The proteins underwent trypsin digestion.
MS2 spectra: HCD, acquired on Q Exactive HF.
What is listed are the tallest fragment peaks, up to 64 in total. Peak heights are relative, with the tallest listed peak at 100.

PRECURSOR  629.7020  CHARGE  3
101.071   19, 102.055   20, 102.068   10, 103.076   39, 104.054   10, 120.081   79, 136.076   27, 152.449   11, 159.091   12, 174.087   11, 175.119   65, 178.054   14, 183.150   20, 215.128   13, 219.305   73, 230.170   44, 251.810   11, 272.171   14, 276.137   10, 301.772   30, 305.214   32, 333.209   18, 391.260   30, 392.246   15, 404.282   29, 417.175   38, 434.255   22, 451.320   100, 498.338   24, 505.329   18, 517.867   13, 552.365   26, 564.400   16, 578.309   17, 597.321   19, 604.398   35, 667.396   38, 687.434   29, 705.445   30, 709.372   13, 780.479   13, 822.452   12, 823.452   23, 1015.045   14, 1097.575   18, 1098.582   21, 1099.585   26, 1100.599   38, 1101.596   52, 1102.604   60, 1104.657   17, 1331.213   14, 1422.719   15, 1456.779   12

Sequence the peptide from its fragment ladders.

A neutral mass of 1886.084 Da follows from the precursor at m/z 629.7020 with charge 3+.

Starting from water plus a proton (19.018), the y series reads from the C-terminus:
y1 451.320: +432.302 = K(+304.21)
y2 552.365: +101.045 = T
y3 667.396: +115.031 = D
y4 780.479: +113.083 = L/I
MH+ exceeds the last y ion by 1106.61, corresponding to a gap, left open

From the N-terminus, the b series, with one proton (1.007) as its origin:
b1 392.246: +391.239 = S with the terminal +304.21
b2 505.329: +113.083 = L/I
b3 604.398: +99.069 = V
b4 705.445: +101.047 = T

b 705.445 plus y 780.479 differs from the neutral mass plus two protons by 402.17 = a gap, left open

These singly charged ions give only part of the sequence: [+304.2071]-SLVT[402.17]LDTK[+304.2071]. I and L are not distinguished.

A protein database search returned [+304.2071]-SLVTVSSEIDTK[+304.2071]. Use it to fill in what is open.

402.17 = VSSE (calculated 402.175)
Whole peptide: calculated 1886.086 Da, measured 1886.084.

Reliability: 99%
What each peak is: 102.06 imm E, 305.21 cleaved tag, 392.25 b1, 451.32 y1, 505.33 b2, 552.37 y2, 604.40 b3, 667.40 y3, 687.43 b4-18, 705.45 b4, 780.48 y4